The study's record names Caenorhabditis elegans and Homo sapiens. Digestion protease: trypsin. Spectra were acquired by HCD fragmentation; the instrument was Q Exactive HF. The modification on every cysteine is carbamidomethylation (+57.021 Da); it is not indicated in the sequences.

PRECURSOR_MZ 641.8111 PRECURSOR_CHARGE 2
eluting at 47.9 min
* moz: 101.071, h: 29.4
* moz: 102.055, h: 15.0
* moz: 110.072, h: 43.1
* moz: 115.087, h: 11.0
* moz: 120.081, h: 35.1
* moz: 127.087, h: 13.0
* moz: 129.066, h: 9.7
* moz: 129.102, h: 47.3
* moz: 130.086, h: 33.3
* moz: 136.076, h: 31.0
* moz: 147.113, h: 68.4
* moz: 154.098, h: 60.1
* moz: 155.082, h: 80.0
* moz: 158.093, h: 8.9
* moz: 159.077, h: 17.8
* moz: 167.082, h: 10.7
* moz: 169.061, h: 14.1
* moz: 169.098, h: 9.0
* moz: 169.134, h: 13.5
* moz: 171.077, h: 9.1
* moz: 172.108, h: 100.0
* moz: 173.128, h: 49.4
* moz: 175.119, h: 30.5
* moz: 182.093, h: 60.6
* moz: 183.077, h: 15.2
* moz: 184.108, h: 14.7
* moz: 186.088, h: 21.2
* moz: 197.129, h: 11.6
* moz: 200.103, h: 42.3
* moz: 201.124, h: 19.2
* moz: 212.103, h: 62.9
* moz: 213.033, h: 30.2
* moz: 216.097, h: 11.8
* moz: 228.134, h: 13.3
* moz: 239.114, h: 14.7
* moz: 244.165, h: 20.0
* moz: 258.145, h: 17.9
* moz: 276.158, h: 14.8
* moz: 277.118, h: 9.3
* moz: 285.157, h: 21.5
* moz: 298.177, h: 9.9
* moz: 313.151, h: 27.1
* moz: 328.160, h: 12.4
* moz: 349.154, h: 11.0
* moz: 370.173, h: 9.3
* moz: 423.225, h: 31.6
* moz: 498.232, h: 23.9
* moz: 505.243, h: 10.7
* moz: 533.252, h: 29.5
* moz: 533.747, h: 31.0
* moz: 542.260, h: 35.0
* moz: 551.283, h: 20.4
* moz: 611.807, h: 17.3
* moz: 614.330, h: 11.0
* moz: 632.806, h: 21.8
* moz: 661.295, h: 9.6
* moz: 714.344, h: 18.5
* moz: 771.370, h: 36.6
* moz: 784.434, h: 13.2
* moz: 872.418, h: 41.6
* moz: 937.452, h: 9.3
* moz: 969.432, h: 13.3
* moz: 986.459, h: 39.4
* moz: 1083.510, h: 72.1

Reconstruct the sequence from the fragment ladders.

The precursor, m/z 641.8111 with charge state 2+, has neutral mass 1281.608 Da.

y ions read from the C-terminal end; the starting point is water plus a proton (19.018):
y1 147.113: +128.095 = K
y2 276.158: +129.045 = E
y3 423.225: +147.067 = F
y4 551.283: +128.058 = Q
y5 714.344: +163.061 = Y
y6 771.370: +57.026 = G
y7 872.418: +101.048 = T
y8 986.459: +114.041 = N
y9 1083.510: +97.051 = P
From the last y ion up to MH+: 199.10 = possibly A + Q (order not shown)

Putting the steps together: [gap 199.10]PNTGYQFEK. This is not a full sequence.

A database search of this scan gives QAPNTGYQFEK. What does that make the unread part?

- QA: calculated 199.096, observed 199.10
The whole peptide comes to 1281.599 Da, against 1281.608 measured.

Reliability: almost certain
Matched peaks: a1 at 101.071 | imm. E at 102.055 | imm. F at 120.081 | y1-H2O at 129.102 | y1-NH3 at 130.086 | imm. Y at 136.076 | y1 at 147.113 | TG internal at 159.077 | AP internal at 169.098 | a2 at 172.108 | b2-H2O at 182.093 | b2-NH3 at 183.077 | PN-CO internal at 184.108 | b2 at 200.103 | PN internal at 212.103 | NT internal at 216.097 | y2-H2O at 258.145 | y2 at 276.158 | FE internal at 277.118 | PNT internal at 313.151 | PNTG internal at 370.173 | y3 at 423.225 | y9-H2O++ at 533.252 | y9-NH3++ at 533.747 | y9++ at 542.260 | y4 at 551.283 | prec-H2O++ at 632.806 | PNTGYQ internal at 661.295 | y5 at 714.344 | y6 at 771.370 | y7 at 872.418 | y8-NH3 at 969.432 | y8 at 986.459 | y9 at 1083.510